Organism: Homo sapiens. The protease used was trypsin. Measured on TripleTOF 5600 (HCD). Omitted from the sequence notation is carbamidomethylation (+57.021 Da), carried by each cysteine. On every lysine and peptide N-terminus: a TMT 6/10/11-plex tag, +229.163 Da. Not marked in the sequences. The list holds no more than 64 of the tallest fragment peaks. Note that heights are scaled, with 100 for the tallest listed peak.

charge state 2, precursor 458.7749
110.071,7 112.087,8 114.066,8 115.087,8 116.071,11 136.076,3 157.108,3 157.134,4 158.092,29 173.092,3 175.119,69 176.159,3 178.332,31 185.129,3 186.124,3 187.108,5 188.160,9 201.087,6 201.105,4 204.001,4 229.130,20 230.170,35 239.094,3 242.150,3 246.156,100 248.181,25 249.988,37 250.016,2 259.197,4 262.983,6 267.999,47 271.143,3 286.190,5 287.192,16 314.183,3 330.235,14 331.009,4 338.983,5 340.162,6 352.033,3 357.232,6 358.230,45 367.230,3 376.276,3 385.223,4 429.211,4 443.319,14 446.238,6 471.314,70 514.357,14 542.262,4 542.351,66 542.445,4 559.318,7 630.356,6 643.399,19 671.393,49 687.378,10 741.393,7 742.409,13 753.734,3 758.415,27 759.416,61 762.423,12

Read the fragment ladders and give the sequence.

The uncharged mass of the precursor at m/z 458.7749 (2+) is 915.535 Da.

From the C-terminus, the y series, with water plus one proton (19.018) as its origin:
y1 175.119: +156.101 = R
y2 246.156: +71.037 = A
y4 446.238: +200.082 = maybe A + E; order not shown
y5 559.318: +113.080 = L/I
y6 630.356: +71.038 = A
MH+ minus the last y ion: 286.19 = G with the terminal +229.16

b series, N-terminal end first, starting from the mass of a proton (1.007):
b1 287.192: +286.185 = G with the terminal +229.16
b2 358.230: +71.038 = A
b3 471.314: +113.084 = L/I
b4 542.351: +71.037 = A
b5 671.393: +129.042 = E
End of the b ladder to MH+ - H2O: 227.14 = maybe A + R, or L/I + N, or Q + V; order not shown

Sequence matched: GALAEAR (theoretical mass 915.534 Da). The masses do not tell L from I, so that choice is not read from the ladders.

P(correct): 99%
Assigned peaks:
112.087: R-NH3 immonium
157.108: y1-H2O
157.134: internal AL-CO
158.092: y1-NH3
173.092: internal AE-CO
175.119: y1
185.129: internal AL
201.087: internal AE
229.130: y2-NH3
230.170: tag ion
246.156: y2
259.197: a1
287.192: b1
330.235: a2
358.230: b2
429.211: y4-NH3
443.319: a3
446.238: y4
471.314: b3
514.357: a4
542.351: b4
559.318: y5
630.356: y6
643.399: a5
671.393: b5